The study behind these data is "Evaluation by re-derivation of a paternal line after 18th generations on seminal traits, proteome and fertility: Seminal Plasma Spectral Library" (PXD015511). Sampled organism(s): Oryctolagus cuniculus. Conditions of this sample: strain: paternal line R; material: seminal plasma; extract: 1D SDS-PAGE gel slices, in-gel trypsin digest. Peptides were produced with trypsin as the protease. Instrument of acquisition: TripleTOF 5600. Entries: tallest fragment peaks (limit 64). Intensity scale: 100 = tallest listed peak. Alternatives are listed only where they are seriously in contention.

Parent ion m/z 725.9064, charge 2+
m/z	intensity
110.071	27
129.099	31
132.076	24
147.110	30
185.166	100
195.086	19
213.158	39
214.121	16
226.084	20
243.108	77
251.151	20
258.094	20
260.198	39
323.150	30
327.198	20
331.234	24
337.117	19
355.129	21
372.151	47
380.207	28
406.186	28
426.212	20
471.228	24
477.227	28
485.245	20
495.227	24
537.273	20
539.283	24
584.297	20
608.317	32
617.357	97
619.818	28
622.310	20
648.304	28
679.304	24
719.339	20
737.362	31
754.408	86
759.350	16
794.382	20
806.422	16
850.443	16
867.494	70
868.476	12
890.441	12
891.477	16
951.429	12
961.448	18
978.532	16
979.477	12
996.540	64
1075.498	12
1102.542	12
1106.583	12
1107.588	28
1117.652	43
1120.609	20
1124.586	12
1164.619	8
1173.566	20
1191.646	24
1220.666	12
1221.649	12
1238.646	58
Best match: LVNQELHGQTALK
Estimated confidence: 99%
Chemical formula: C63H107N19O20
Share of listed intensity explained: 53%
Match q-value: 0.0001
Observed mass: 1449.798 Da
Residues whose order the peaks leave open: L1-V2, Q9-T10
Fragment ions: {"147.110": "y1", "260.198": "y2", "331.234": "y3", "617.357": "y6", "754.408": "y7", "867.494": "y8", "996.540": "y9", "1124.586": "y10", "1238.646": "y11", "619.818": "y11^2", "213.158": "b2", "327.198": "b3", "584.297": "b5", "891.477": "b8", "129.099": "y1-H2O", "978.532": "y9-H2O", "1106.583": "y10-H2O", "1107.588": "y10-NH3", "1102.542": "b10-H2O", "1173.566": "b11-H2O", "185.166": "a2", "195.086": "int. HG", "243.108": "int. NQ", "110.071": "imm H"}